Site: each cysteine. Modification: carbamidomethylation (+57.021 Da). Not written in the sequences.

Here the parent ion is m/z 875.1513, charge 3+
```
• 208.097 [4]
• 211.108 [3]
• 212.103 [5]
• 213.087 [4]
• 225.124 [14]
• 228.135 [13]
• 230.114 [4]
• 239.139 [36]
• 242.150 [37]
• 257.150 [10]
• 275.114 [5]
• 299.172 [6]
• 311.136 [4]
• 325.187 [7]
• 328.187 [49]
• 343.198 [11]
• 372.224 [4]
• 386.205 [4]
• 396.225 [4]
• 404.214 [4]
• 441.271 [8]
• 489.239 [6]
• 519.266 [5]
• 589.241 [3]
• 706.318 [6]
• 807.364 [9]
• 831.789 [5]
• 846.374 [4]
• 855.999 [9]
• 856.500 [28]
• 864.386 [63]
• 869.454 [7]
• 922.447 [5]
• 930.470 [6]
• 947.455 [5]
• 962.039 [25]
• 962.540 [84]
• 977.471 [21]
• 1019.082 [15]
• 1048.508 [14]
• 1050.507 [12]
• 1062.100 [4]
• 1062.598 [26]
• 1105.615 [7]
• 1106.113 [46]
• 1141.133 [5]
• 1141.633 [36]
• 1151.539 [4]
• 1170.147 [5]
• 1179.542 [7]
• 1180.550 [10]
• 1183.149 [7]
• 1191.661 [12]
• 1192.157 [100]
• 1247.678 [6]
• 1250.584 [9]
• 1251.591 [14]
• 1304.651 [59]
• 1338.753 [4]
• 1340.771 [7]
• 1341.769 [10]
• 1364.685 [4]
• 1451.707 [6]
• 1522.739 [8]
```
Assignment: IQTASSLPDTLRPLGETNIQVITR
Estimated probability: 90%
Next best: none close
Modifications: none; Chemical formula: C113H195N33O38; Precursor mass error: -0.8 ppm; Share of listed intensity explained: 15%; Backbone bonds with an ion: 6 of 23; From protein: EGF-like domain-containing protein (CHLRE_15g635950v5, A0A2K3CWF9); Position in protein: 550-573
Peak annotations: 855.999 y15 2+, 962.039 y17 2+, 1062.100 y19 2+, 1105.615 y20 2+, 1141.133 y21 2+, 1191.661 y22 2+, 242.150 b2, 343.198 b3, 372.224 y3-NH3, 1183.149 y22-NH3 2+, 225.124 b2-NH3, 325.187 b3-H2O, 396.225 b4-H2O

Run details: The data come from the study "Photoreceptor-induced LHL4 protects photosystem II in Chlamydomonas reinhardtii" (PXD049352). Sample from Chlamydomonas reinhardtii. The enzyme used for digestion was trypsin. Run on Orbitrap Exploris 480.